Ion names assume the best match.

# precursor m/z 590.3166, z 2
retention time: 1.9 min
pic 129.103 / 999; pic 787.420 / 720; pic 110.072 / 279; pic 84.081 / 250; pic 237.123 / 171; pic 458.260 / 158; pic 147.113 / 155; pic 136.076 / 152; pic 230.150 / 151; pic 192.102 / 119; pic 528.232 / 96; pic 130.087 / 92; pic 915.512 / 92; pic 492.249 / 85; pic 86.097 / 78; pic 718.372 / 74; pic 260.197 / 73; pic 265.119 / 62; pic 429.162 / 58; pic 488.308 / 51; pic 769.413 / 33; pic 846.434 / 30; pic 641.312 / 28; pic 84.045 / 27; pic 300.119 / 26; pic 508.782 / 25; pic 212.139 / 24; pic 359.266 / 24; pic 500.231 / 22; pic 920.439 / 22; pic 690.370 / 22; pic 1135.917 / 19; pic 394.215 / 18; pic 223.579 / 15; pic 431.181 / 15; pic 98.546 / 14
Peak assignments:
* 84.045 = imm(E-H2O)
* 84.081 = imm(K-NH3)
* 86.097 = imm(L/I)
* 129.103 = y1-H2O
* 130.087 = y1-NH3
* 136.076 = imm(Y)
* 147.113 = y1
* 212.139 = int TK-H2O
* 230.150 = int TK
* 237.123 = a2
* 260.197 = y2
* 265.119 = b2
* 300.119 = int PSD
* 359.266 = y3
* 394.215 = y7^2+
* 429.162 = int PSDE
* 431.181 = int SDEV
* 458.260 = y8^2+
* 488.308 = y4
* 508.782 = y9^2+
* 528.232 = int PSDEV
* 641.312 = int PSDEVL
* 690.370 = y6
* 769.413 = y7-H2O
* 787.420 = y7
* 915.512 = y8
* 920.439 = b8
First choice: YTKPSDEVLK (prob. 0.99)
Modifications: none
Theoretical neutral mass: 1178.6183 Da
Intensity explained: 85%
Backbone bonds with an ion: 8 of 9
Protein match: Peptide methionine sulfoxide reductase MsrA/MsrB (msrAB, O25011)
Residues: 201-210
Precursor neutral mass: 1178.619 Da

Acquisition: Sample details: organism: Helicobacter pylori. The protease here was trypsin.